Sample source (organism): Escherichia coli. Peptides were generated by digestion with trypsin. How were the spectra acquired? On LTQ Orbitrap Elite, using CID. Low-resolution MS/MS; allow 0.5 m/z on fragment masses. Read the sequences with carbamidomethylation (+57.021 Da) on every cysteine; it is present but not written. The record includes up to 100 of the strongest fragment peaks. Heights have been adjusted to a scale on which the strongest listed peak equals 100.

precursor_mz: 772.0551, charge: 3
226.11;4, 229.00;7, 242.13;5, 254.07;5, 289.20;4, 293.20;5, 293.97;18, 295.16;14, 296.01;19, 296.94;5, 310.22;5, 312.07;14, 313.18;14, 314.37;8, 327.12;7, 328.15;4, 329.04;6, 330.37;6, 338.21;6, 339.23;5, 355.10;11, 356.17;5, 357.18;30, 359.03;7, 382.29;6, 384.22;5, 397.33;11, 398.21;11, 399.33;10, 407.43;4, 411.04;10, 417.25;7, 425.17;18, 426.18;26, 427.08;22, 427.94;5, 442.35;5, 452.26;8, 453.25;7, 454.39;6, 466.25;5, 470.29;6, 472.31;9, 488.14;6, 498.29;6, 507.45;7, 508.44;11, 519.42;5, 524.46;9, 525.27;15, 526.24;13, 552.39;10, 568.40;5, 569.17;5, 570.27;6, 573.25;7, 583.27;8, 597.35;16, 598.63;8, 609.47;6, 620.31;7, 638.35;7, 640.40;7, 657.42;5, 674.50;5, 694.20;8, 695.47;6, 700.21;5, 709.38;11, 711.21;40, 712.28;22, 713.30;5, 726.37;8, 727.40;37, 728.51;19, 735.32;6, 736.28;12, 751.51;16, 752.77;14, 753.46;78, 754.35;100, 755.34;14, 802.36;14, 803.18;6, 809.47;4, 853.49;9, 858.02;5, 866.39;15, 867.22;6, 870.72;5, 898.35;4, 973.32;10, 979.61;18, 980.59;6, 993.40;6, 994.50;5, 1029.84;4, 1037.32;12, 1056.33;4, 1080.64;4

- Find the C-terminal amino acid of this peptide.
  Lysine, K.

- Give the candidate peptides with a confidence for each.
  AGLDPEQPPKTWQDLADYAAK (0.99)

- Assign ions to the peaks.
  y3 = 289.20; y4 = 452.26; y6 = 638.35; y7 = 751.51; y13++ = 754.35; y14++ = 802.36; y17++ = 979.61; y18++ = 1037.32; b3 = 242.13; b4 = 357.18; b6 = 583.27; b7 = 711.21; y6-H2O = 620.31; b10-H2O++ = 508.44; a5 = 426.18; y8 or y15++ = 866.39; b7 iso1 = 712.28